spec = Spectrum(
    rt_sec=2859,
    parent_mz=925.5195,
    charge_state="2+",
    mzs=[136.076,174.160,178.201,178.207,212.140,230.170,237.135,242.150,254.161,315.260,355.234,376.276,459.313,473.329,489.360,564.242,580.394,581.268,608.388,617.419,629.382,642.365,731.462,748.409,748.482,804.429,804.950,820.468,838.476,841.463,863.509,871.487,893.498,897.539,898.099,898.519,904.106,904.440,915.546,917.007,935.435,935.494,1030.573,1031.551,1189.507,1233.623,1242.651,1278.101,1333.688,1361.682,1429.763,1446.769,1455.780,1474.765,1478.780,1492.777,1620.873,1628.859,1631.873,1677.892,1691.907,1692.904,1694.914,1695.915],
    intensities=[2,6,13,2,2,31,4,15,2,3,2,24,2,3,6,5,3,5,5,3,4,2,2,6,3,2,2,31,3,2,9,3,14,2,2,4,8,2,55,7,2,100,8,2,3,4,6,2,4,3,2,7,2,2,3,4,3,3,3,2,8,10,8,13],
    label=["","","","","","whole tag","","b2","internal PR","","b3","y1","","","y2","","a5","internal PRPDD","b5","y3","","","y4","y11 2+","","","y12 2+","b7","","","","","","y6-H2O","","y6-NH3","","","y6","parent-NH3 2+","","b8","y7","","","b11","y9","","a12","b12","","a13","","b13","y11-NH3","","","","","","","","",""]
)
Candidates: {"IQIPRPDDPSNQIK[+229.1629]": 0.99}
Elemental formula: C78[13C]4H137N22[15N]O25; Share of listed intensity explained: 68%; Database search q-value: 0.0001; Stretches of unproven order: I1-Q2, P4-R5, P6-D7, P9-S10

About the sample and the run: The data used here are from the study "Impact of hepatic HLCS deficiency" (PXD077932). Sample source (organism): Mus musculus. Sample conditions: run type: fraction series; material: liver; genotype: Hlcs floxed; time: 24 h fasted; tmt mix: eGFP-injected control and iCre-injected Hlcs liver knockout; fraction: 16. Proteins were subjected to digestion with trypsin. Instrument and fragmentation method: Orbitrap Fusion Lumos, HCD.